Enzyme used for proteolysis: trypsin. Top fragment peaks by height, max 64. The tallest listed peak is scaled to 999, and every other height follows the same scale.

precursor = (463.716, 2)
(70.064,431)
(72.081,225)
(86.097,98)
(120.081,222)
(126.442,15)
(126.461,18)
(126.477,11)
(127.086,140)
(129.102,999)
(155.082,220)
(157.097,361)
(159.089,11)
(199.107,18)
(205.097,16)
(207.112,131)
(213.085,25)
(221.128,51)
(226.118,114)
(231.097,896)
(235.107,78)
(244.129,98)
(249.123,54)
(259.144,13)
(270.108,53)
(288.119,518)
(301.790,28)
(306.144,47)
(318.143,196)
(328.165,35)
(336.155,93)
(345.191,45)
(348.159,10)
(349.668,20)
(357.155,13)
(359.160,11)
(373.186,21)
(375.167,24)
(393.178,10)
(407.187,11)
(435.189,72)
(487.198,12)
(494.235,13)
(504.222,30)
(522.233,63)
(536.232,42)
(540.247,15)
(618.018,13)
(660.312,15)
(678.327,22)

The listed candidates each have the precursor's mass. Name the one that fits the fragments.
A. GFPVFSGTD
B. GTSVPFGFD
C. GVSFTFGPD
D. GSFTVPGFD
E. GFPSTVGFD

The answer is C, GVSFTFGPD.

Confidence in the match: very strong
Peaks accounted for: 231.097 y(2); 288.119 y(3); 435.189 y(4); 536.232 y(5); 157.097 b(2); 244.129 b(3); 213.085 y(2)-H2O; 270.108 y(3)-H2O; 226.118 b(3)-H2O; 373.186 b(4)-H2O; 678.327 b(7)-H2O; 129.102 a(2); 127.086 internal GP-CO; 155.082 internal GP; 205.097 internal FG; 207.112 internal SF-CO; 221.128 internal FT-CO; 235.107 internal SF; 249.123 internal FT; 306.144 internal TFG; 318.143 internal SFT-H2O; 336.155 internal SFT; 70.064 imm(P); 72.081 imm(V); 120.081 imm(F)